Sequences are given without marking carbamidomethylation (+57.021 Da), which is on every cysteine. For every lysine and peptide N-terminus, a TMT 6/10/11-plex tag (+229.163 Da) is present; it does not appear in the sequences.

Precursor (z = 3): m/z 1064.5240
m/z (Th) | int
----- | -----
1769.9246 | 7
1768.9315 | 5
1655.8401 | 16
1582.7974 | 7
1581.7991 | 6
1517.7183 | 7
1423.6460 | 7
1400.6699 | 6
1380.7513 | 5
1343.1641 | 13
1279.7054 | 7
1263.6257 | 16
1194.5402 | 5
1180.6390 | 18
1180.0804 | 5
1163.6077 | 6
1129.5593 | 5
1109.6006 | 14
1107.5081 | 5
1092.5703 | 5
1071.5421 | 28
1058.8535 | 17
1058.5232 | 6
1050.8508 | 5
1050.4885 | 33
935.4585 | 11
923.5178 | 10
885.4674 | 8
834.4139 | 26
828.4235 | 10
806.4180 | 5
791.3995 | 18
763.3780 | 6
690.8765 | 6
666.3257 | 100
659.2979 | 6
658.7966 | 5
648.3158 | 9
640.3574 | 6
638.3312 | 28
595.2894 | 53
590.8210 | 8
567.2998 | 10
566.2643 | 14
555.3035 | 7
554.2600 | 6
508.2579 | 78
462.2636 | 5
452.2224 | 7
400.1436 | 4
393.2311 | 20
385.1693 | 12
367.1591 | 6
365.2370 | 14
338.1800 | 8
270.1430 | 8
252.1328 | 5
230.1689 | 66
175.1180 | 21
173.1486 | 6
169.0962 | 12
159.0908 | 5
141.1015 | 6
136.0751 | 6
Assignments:
- 136.0751: imm Y
- 141.1015: AP-CO internal
- 159.0908: imm W
- 169.0962: AP internal
- 175.1180: y1
- 230.1689: intact tag
- 252.1328: PAT-H2O internal
- 270.1430: PAT internal
- 338.1800: y2
- 365.2370: a1
- 385.1693: PATD internal
- 393.2311: b1
- 452.2224: y3
- 462.2636: y5²⁺
- 508.2579: b2
- 555.3035: y6²⁺
- 566.2643: y4
- 567.2998: a3
- 590.8210: y7²⁺
- 595.2894: b3
- 638.3312: a4
- 640.3574: y8²⁺
- 648.3158: b4-H2O
- 666.3257: b4
- 690.8765: y9²⁺
- 763.3780: b5
- 791.3995: y10-NH3²⁺
- 806.4180: a6
- 828.4235: y11²⁺
- 834.4139: b6
- 923.5178: y5
- 935.4585: b7
- 1050.4885: b8
- 1058.5232: parent-H2O³⁺
- 1058.8535: parent-NH3³⁺
- 1071.5421: y17²⁺
- 1092.5703: y6-NH3
- 1107.5081: b9
- 1109.6006: y6
- 1163.6077: y7-NH3
- 1180.6390: y7
- 1194.5402: b10
- 1263.6257: y21²⁺
- 1279.7054: y8
- 1380.7513: y9
- 1423.6460: b13
- 1581.7991: y10-NH3
- 1582.7974: y10-NH3 13C
- 1655.8401: y11
- 1768.9315: y12
- 1769.9246: y12 13C
Best candidate: YDSAPATDGSGTALGW(diox)TVAWKNNYR, 0.90
PTMs: dioxidation on W16
Monoisotopic mass: 3190.5725 Da
Precursor error: -7.0 ppm
Cleavages seen: 21 of 24
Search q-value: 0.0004
Source protein: Streptavidin (P22629)
Position in protein: 84-108
Protein's organism: Streptomyces avidinii
Measured neutral mass: 3190.550 Da
Residues whose order the peaks leave open: G11-A13, G15-W16

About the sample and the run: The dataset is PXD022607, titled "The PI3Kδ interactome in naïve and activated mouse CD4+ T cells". Organism of origin: Mus musculus. Recorded for this sample: material: CD4+ T cell blasts; extract: streptavidin affinity purification; mixed: p110δ-AviTag vs control pull-down, unstimulated vs TCR-stimulated. Proteolysis: trypsin. Data were collected with HCD fragmentation on Q Exactive Plus.